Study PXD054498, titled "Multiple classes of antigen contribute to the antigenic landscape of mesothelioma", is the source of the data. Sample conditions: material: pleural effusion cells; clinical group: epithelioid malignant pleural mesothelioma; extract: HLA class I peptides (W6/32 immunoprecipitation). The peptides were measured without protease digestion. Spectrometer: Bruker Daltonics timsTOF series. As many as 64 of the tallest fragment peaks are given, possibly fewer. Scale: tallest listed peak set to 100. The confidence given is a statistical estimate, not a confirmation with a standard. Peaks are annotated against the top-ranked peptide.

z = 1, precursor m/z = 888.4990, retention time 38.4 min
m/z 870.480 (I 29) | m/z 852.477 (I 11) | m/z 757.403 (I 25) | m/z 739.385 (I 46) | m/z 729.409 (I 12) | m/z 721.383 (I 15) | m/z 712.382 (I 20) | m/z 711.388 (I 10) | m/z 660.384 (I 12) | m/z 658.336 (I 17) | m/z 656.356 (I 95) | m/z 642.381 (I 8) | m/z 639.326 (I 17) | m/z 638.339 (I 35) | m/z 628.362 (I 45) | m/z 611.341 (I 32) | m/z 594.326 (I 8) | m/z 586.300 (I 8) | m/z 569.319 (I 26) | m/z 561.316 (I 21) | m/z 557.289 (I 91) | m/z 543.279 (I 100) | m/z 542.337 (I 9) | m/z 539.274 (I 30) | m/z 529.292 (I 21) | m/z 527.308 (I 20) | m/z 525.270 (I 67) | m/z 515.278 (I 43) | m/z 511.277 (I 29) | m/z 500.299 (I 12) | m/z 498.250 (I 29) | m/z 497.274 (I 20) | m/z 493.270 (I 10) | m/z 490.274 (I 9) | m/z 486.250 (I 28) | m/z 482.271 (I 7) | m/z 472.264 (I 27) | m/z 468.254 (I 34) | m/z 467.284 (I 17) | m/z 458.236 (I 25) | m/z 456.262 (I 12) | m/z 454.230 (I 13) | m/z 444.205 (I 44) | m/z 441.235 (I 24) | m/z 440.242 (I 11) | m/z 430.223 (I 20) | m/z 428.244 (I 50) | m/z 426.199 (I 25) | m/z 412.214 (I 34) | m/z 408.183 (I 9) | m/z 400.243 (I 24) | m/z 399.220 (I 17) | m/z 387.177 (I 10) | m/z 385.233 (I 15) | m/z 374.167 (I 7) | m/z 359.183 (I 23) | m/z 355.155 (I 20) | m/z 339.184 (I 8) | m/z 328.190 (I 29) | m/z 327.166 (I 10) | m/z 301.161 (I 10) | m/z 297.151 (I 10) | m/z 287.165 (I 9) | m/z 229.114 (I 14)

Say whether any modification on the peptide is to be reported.
None.

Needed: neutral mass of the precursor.
Subtract 1.00728 from the m/z and multiply the result by 1: 887.492 Da.

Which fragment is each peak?
ion	m/z
b2	229.114
b3	328.190
internal-SGLT	359.183
y4-H2O	385.233
internal-EVAS	387.177
b4	399.220
y5-H2O	472.264
b5	486.250
y5	490.274
a6	515.278
b6-H2O	525.270
b6	543.279
y6	561.316
a7	628.362
b7-H2O	638.339
y7-H2O	642.381
b7	656.356
y7	660.384
a8	729.409
b8-H2O	739.385
b8	757.403
prec-H2O	870.480

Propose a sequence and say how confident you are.
VEVASGLTL (prob. 0.99)

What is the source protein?
Cathepsin D (CTSD, P07339), residues 277 to 285.

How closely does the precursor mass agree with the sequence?
The deviation from the calculated m/z of 888.5037 is -5.3 ppm.